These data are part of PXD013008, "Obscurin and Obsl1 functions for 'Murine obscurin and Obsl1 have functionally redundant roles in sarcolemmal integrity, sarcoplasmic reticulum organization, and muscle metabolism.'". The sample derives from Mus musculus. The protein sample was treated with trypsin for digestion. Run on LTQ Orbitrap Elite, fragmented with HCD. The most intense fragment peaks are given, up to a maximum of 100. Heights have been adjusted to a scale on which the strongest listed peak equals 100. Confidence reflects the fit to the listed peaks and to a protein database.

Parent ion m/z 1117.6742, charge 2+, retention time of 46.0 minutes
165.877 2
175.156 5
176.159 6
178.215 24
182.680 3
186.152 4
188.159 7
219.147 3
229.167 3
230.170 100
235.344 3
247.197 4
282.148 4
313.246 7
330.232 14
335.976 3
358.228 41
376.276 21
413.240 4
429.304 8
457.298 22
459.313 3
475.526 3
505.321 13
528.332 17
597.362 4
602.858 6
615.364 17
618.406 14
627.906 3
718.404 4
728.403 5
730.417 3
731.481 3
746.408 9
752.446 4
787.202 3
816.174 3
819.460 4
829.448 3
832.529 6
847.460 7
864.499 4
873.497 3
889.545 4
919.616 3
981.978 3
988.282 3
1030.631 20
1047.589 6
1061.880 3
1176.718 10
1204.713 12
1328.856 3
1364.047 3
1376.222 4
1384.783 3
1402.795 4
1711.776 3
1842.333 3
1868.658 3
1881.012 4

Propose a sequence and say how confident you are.
(tmt)-QVASMTK(tmt)PTTIIEK(tmt) [0.99]

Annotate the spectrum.
m/z 376.276: y1+
m/z 505.321: y2+
m/z 618.406: y3+
m/z 731.481: y4+
m/z 832.529: y5+
m/z 1030.631: y7+
m/z 889.545: y12++
m/z 358.228: b1+
m/z 457.298: b2+
m/z 528.332: b3+
m/z 615.364: b4+
m/z 746.408: b5+
m/z 847.460: b6+
m/z 1204.713: b7+
m/z 602.858: b7++
m/z 1402.795: b9+
m/z 752.446: b10++
m/z 597.362: b4-H2O+
m/z 728.403: b5-H2O+
m/z 829.448: b6-H2O+
m/z 1384.783: b9-H2O+
m/z 330.232: a1+
m/z 429.304: a2+
m/z 819.460: a6+
m/z 1176.718: a7+
m/z 413.240: PTTI internal
m/z 459.313: TK(tmt) internal
m/z 230.170: tag ion

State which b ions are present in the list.
b1, b2, b3, b4, b5, b6, b7, b9 and b10.

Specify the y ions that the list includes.
y1, y2, y3, y4, y5, y7 and y12.

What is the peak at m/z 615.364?
That peak, m/z 615.364, is b4+: the first 4 residues (QVAS), charge 1+.